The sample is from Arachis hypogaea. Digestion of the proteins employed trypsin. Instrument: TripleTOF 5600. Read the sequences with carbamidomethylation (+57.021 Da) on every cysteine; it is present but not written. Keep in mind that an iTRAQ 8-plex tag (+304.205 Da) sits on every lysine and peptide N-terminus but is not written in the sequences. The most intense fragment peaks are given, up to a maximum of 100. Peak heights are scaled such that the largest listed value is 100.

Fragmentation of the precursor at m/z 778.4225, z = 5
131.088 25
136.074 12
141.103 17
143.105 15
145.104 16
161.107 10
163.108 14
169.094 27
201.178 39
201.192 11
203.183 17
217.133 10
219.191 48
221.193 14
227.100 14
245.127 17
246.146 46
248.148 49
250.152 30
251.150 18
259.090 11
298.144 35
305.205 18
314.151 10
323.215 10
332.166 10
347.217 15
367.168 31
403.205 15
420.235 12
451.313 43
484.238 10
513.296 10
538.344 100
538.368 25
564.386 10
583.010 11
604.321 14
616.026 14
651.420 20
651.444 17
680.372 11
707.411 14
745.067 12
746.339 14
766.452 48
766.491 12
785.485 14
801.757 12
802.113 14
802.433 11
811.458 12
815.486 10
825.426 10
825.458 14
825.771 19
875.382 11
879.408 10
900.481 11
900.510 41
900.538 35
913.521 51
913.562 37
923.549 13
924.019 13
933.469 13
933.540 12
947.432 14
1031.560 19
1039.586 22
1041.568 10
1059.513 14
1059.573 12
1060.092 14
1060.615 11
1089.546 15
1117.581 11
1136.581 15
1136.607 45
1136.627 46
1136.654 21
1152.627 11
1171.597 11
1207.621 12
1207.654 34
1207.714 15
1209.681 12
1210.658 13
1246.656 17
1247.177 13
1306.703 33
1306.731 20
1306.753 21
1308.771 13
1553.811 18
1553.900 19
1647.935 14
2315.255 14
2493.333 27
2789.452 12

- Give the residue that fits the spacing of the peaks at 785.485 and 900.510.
  Spacing 115.025 -> asparagine (N) with deamidation, residue mass 115.027.

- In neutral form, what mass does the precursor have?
  3887.076 Da = 5 × (m/z − 1.00728).

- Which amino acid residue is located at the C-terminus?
  K, that is, lysine.

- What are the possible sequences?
  RGPGLN[+0.9840]GKEEVVASDNTSAPAESVFDISK
Estimated confidence: secure, 98%

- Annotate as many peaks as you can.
  y(1) 451.313, internal PAESV 484.238, y(2) 538.344, b(11)^3+ 583.010, b(12)^3+ 616.026, y(3) 651.444, b(16)^3+ 745.067, y(4) 766.452, b(5) 785.485, b(6) 900.510, y(5) 913.521, b(12)^2+ 923.549, b(15)^2+ 1060.092, b(27)^3+ 1117.581, y(8)-H2O 1210.658, b(19)^2+ 1246.656, b(10) 1647.935, b(22) 2789.452

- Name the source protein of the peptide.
  RAN GTPase-activating protein (Ahy_B09g100093, A0A444XVP1), residues 99 to 127.

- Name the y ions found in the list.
  y1, y2, y3, y4 and y5.

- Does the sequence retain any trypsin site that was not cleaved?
  2 missed: after R1 and K8.